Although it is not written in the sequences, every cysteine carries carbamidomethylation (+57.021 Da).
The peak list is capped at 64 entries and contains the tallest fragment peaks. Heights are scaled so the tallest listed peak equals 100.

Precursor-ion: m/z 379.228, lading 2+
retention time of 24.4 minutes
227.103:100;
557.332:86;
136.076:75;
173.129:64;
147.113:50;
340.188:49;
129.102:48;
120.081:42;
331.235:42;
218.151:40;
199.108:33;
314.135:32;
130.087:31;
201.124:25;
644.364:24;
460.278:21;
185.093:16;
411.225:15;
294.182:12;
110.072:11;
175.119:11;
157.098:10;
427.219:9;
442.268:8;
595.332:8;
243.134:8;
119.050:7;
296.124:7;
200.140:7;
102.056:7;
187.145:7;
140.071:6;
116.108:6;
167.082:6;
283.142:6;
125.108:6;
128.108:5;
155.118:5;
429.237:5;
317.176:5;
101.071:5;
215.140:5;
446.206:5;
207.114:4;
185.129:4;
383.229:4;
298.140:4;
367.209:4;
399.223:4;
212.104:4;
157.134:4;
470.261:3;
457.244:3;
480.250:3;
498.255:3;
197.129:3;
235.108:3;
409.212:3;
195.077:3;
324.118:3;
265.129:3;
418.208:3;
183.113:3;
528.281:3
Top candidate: ISPELAK
P(correct): 0.99
Could also be: nothing close
PTMs: none | Formula: C34H60N8O11 | Intensity explained: 55% | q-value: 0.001 | Observed mass: 756.441 Da | Residues the ladder does not order: none
Peak labels: 557.332 = y5; 173.129 = a2; 147.113 = y1; 340.188 = int. PEL; 129.102 = y1-18; 331.235 = y3; 218.151 = y2; 314.135 = int. SPE; 130.087 = y1-17; 201.124 = b2; 644.364 = y6; 460.278 = y4; 411.225 = int. PELA; 427.219 = b4; 442.268 = y4-18; 296.124 = int. SPE-18; 200.140 = y2-18; 102.056 = Imm-E; 399.223 = a4; 409.212 = b4-18; 183.113 = b2-18

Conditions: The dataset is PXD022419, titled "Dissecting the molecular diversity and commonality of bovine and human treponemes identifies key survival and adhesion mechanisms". Experimental condition: material: cell pellet. Digestion of the proteins employed trypsin. MS/MS acquired on Q Exactive.